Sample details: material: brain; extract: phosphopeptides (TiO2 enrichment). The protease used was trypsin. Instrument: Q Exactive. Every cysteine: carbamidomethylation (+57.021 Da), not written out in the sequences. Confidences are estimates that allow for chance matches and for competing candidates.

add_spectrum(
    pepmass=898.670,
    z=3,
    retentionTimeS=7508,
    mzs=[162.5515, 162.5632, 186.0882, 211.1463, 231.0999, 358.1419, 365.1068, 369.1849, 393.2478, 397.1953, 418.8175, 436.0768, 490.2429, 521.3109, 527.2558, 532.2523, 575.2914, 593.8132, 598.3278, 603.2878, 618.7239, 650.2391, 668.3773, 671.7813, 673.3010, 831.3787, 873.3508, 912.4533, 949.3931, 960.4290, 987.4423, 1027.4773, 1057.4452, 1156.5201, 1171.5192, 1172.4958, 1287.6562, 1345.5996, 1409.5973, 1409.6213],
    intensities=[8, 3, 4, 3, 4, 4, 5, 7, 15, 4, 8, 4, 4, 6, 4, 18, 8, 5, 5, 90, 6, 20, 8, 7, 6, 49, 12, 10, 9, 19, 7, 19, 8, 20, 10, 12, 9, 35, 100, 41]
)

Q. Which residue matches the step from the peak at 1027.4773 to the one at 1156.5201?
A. A gap of 129.0428 fits glutamate (E), residue mass 129.0426.

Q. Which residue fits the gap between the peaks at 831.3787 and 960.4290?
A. For a gap of 129.0503, the match is glutamate (E), with residue mass 129.0426.

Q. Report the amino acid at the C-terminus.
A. K, lysine.

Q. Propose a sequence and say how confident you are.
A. RPDYAPMES(ph)S(ph)DEEDEDFQFVK (99%)

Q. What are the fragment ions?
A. 603.2878: b5 | 831.3787: b7 | 1156.5201: y9 | 960.4290: b8 | 1027.4773: y8 | 532.2523: b4 | 393.2478: y3 | 912.4533: y7 | 668.3773: y5 | 575.2914: a5 | 369.1849: b3 | 521.3109: y4 | 358.1419: internal PME

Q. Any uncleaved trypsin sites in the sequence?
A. Missed cleavages: none.

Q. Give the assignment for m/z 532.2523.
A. m/z 532.2523 corresponds to b4, i.e. the first 4 residues (RPDY), charge 1+.

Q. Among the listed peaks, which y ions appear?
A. y3, y4, y5, y7, y8 and y9.